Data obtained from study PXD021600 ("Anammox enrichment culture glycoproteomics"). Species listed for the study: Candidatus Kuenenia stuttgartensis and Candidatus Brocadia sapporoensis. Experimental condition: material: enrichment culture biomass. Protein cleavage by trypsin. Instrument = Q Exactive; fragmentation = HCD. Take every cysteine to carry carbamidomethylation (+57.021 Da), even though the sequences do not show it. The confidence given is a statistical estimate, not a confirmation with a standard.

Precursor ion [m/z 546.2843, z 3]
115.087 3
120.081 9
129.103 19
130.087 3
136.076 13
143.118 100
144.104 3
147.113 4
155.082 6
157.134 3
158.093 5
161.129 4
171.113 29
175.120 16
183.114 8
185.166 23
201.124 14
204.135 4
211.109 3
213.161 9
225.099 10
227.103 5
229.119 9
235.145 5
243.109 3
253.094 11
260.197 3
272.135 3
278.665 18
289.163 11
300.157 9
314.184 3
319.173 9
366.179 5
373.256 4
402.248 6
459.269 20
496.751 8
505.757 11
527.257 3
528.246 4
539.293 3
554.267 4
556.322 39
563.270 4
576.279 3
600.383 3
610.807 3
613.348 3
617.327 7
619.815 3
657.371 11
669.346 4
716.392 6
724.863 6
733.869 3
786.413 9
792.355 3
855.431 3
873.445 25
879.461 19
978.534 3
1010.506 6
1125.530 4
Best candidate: GIEVLDHSETPGLGGR
Confidence: firm
Monoisotopic mass: 1635.8216 Da; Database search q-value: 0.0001; Order not fixed by the main ion series: G1-I2
Fragment annotation: y1 at 175.120 | y3 at 289.163 | y4 at 402.248 | y5 at 459.269 | y6 at 556.322 | y6(2+) at 278.665 | y7 at 657.371 | y8 at 786.413 | y9 at 873.445 | y10 at 1010.506 | y10(2+) at 505.757 | y11 at 1125.530 | y11(2+) at 563.270 | y12(2+) at 619.815 | y13(2+) at 669.346 | y14(2+) at 733.869 | b2 at 171.113 | b3 at 300.157 | y1-17 at 158.093 | y3-17 at 272.135 | y6-17 at 539.293 | y9-18 at 855.431 | y10-18(2+) at 496.751 | y11-18(2+) at 554.267 | y12-18(2+) at 610.807 | y14-18(2+) at 724.863 | a2 at 143.118 | internal-PG at 155.082 | internal-VL-28 at 185.166 | internal-EV-28 at 201.124 | internal-EV-18 at 211.109 | internal-VL at 213.161 | internal-HS at 225.099 | internal-EV at 229.119 | internal-DH at 253.094 | internal-LDH at 366.179